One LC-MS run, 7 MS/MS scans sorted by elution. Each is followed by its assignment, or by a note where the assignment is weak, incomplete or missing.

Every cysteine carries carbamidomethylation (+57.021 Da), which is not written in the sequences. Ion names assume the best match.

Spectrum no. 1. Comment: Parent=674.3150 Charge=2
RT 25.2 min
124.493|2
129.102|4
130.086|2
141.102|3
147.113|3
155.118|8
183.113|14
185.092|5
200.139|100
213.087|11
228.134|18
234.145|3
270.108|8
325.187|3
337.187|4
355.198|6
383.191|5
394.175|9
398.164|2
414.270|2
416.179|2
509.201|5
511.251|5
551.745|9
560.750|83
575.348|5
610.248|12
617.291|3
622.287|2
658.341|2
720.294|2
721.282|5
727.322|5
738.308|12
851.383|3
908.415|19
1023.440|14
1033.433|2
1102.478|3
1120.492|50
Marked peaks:
  147.11 y1+
  234.15 y2+
  394.18 y3+
  509.20 y4+
  610.25 y5+
  738.31 y6+
  908.42 y8+
  1023.44 y9+
  1120.49 y10+
  560.75 y10++
  617.29 y11++
  228.13 b2+
  325.19 b3+
  129.10 y1-H2O+
  130.09 y1-NH3+
  720.29 y6-H2O+
  721.28 y6-NH3+
  1102.48 y10-H2O+
  551.75 y10-H2O++
  200.14 a2+
  185.09 int. PD-CO
  213.09 int. PD
  270.11 int. PDG
  383.19 int. LPDG
  511.25 int. PDGLQ
Candidate: NLPDGLQTDCSK
Estimated confidence: almost certain, 99%
Close rivals: -
Precursor mass error: +1.3 ppm | Explained intensity: 86% | Cleavages seen: 10 of 11 | Protein: Uncharacterized protein (PSYICH_LOCUS12984, A0A9P0GGJ4)

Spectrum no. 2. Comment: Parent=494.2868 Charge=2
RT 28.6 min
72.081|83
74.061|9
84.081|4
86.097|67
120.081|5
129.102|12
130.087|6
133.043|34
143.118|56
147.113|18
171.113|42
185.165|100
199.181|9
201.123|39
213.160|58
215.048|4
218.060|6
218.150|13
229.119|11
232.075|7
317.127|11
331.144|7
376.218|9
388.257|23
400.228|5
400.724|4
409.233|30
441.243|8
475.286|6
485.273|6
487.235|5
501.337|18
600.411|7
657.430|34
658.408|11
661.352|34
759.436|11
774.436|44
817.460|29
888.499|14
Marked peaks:
  147.11 y1+
  218.15 y2+
  388.26 y4+
  501.34 y5+
  600.41 y6+
  657.43 y7+
  817.46 y8+
  409.23 y8++
  888.50 y9+
  171.11 b2+
  331.14 b3+
  487.24 b5+
  129.10 y1-H2O+
  130.09 y1-NH3+
  201.12 y2-NH3+
  400.72 y8-NH3++
  143.12 a2+
  218.06 int. CG
  232.08 int. AC
  317.13 int. CGV
  72.08 imm V
  84.08 imm K-NH3
  86.10 imm L/I
  133.04 imm C(cam)
Candidate: VACGVIGLAK
Estimated confidence: almost certain, 99%
Close rivals: -
Precursor mass error: +0.8 ppm | Explained intensity: 63% | Cleavages seen: 8 of 9 | Protein: Superoxide dismutase [Cu-Zn] (PSYICH_LOCUS7006, A0A9P0CWJ3)
Further peaks fit a co-eluting peptide: VLLGEVSAAK [z=2] - b2+ 213.16, y4+ 376.22, y5+ 475.29, y7+ 661.35, y8+ 774.44

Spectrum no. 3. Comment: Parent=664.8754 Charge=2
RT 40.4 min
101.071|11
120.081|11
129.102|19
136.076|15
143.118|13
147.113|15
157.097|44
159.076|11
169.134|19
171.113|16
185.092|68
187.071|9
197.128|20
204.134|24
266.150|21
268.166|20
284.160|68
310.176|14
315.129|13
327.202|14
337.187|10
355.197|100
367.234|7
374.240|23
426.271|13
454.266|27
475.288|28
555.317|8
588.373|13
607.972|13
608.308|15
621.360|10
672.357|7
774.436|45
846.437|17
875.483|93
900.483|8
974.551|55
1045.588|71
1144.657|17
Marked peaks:
  147.11 y1+
  204.13 y2+
  374.24 y4+
  475.29 y5+
  588.37 y6+
  774.44 y8+
  875.48 y9+
  974.55 y10+
  1045.59 y11+
  1144.66 y12+
  621.36 y13++
  185.09 b2+
  284.16 b3+
  355.20 b4+
  454.27 b5+
  555.32 b6+
  129.10 y1-H2O+
  266.15 b3-H2O+
  337.19 b4-H2O+
  157.10 a2+
  327.20 a4+
  426.27 a5+
  143.12 int. VA-CO
  159.08 int. TG
  169.13 int. PV-CO
  171.11 int. VA
  187.07 int. GE
  197.13 int. PV
  268.17 int. PVA
  367.23 int. PVAV
Candidate: SPVAVTGEITGLGK
Estimated confidence: almost certain, 99%
Close rivals: -
Precursor mass error: +1.1 ppm | Explained intensity: 88% | Cleavages seen: 11 of 13 | Protein: Superoxide dismutase [Cu-Zn] (PSYICH_LOCUS7006, A0A9P0CWJ3)

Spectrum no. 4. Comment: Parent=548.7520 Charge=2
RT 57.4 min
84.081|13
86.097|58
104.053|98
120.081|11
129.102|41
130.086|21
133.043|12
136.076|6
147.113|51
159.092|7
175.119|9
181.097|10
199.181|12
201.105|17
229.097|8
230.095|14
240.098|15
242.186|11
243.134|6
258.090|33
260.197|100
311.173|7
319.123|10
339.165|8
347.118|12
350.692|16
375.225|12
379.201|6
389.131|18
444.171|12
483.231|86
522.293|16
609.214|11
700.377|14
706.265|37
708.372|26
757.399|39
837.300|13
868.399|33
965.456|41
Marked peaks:
  147.11 y1+
  260.20 y2+
  375.23 y3+
  522.29 y4+
  708.37 y5+
  868.40 y6+
  965.46 y7+
  483.23 y7++
  389.13 b3+
  837.30 b6+
  129.10 y1-H2O+
  130.09 y1-NH3+
  242.19 y2-H2O+
  201.11 a2+
  230.10 int. PC-CO
  258.09 int. PC
  319.12 int. CW-CO
  347.12 int. CW
  444.17 int. PCW
  609.21 int. CWFD
  706.27 int. PCWFD
  84.08 imm K-NH3
  86.10 imm L/I
  104.05 imm M
  120.08 imm F
  133.04 imm C(cam)
  159.09 imm W
Candidate: MPCWFDLK
Estimated confidence: almost certain, 99%
Close rivals: -
Precursor mass error: +1.2 ppm | Explained intensity: 84% | Cleavages seen: 7 of 7 | Protein: palmitoyl-protein hydrolase (PSYICH_LOCUS15624, A0A9P0DER5)

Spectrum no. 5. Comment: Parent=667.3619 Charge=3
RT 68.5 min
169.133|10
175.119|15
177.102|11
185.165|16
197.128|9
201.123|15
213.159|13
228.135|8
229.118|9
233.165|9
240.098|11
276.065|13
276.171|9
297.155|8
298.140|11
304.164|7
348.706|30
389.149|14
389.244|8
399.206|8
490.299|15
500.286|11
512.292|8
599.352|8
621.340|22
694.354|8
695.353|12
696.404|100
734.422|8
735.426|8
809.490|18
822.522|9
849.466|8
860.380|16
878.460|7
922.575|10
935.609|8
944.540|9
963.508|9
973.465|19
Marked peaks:
  389.24 y3+
  944.54 y9+
  233.17 a2+
Candidate: FLDGVEVPAQGSGLIQIEK
Estimated confidence: about even, 60%
Close rivals: something unlisted - about even, 40%

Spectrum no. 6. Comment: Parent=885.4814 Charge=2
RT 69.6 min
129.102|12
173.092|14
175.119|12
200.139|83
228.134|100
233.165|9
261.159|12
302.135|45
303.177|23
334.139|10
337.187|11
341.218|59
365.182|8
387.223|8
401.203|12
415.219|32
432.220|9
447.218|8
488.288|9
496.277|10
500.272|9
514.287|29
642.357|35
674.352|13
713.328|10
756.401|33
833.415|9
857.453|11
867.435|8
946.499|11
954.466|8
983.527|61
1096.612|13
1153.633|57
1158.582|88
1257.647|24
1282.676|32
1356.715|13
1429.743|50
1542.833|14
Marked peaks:
  175.12 y1+
  303.18 y2+
  432.22 y3+
  642.36 y5+
  756.40 y6+
  983.53 y8+
  1096.61 y9+
  1153.63 y10+
  1282.68 y11+
  1429.74 y12+
  1542.83 y13+
  228.13 b2+
  341.22 b3+
  488.29 b4+
  674.35 b6+
  867.44 y7-NH3+
  200.14 a2+
  233.17 int. IF-CO
  261.16 int. IF
  334.14 int. FEG
Candidate: NIIFEGIVQNPLEQR
Estimated confidence: almost certain, 99%
Close rivals: -
Precursor mass error: +0.6 ppm | Explained intensity: 63% | Cleavages seen: 11 of 14 | Protein: Serpin domain-containing protein (PSYICH_LOCUS4499, A0A9P0G8C3)
Further peaks fit a co-eluting peptide: TAEIVVPDIGQSDWIK [z=2] - b2+ 173.09, b3+ 302.14, b4+ 415.22, b5+ 514.29, y7+ 833.42, y8+ 946.50, y10+ 1158.58, y11+ 1257.65, y12+ 1356.72

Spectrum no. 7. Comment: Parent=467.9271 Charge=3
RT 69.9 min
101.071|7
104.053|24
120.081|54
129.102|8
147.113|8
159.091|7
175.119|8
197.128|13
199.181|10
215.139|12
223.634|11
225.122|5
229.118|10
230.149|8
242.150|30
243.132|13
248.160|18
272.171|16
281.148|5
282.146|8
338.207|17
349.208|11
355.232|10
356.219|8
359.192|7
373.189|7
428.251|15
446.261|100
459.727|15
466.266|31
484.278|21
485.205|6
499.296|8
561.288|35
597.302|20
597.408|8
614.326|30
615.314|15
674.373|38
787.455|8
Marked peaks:
  147.11 y1+
  248.16 y2+
  349.21 y3+
  446.26 y4+
  223.63 y4++
  561.29 y5+
  281.15 y5++
  674.37 y6+
  787.46 y7+
  243.13 b2+
  356.22 b3+
  484.28 b4+
  615.31 b5+
  129.10 y1-H2O+
  230.15 y2-H2O+
  428.25 y4-H2O+
  225.12 b2-H2O+
  338.21 b3-H2O+
  466.27 b4-H2O+
  597.30 b5-H2O+
  215.14 a2+
  229.12 int. ID
  242.15 int. LQ
  355.23 int. LLQ
  373.19 int. LQM
  101.07 imm Q
  104.05 imm M
Candidate: ELLQMLIDPTTK
Estimated confidence: almost certain, 99%
Close rivals: -
Precursor mass error: +0.7 ppm | Explained intensity: 72% | Cleavages seen: 10 of 11 | Protein: Very long-chain specific acyl-CoA dehydrogenase, mitochondrial (PSYICH_LOCUS4411, A0A9P0CMP5)

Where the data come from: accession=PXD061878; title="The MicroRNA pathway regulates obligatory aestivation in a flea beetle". The sample was obtained from Psylliodes chrysocephalus. Sample details: material: whole body, adult females (pool of 4). Proteins were digested with trypsin. Fragmentation by HCD; spectra measured on Q Exactive.